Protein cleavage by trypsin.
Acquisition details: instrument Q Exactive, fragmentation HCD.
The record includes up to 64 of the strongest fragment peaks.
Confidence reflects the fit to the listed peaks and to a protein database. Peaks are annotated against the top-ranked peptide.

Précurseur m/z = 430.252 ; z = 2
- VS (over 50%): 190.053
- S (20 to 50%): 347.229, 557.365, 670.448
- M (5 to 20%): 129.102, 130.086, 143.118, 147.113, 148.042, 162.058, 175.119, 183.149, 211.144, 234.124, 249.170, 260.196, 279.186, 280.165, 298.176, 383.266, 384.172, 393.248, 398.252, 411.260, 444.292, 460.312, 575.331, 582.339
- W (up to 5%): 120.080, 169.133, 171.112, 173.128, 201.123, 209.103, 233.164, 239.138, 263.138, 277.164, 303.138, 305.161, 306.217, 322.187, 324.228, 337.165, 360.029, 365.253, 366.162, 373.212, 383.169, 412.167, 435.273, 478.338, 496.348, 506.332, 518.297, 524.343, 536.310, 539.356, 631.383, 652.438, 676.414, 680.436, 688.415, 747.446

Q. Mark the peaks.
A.
* 129.102 = y1-H2O
* 130.086 = y1-NH3
* 147.113 = y1
* 162.058 = a1
* 173.128 = internal LS-CO
* 183.149 = internal LP-CO
* 190.053 = b1
* 201.123 = internal LS
* 211.144 = internal LP
* 239.138 = b2-CH4SO
* 260.196 = y2
* 279.186 = y5²⁺
* 280.165 = internal PLS-H2O
* 298.176 = internal PLS
* 303.138 = b2
* 324.228 = internal LPL
* 347.229 = y3
* 398.252 = prec-CH4SO²⁺
* 411.260 = internal LPLS
* 460.312 = y4
* 536.310 = b5-CH4SO
* 539.356 = y5-H2O
* 557.365 = y5
* 652.438 = y6-H2O
* 670.448 = y6

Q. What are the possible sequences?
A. (ac)-M(ox)LPLSIK
Posterior probability: 0.99

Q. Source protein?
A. Zinc transporter 7 (SLC30A7, Q8NEW0), residues 1 to 7.

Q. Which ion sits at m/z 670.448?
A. m/z 670.448 is identified as y6, representing the last 6 residues (LPLSIK), charge 1+.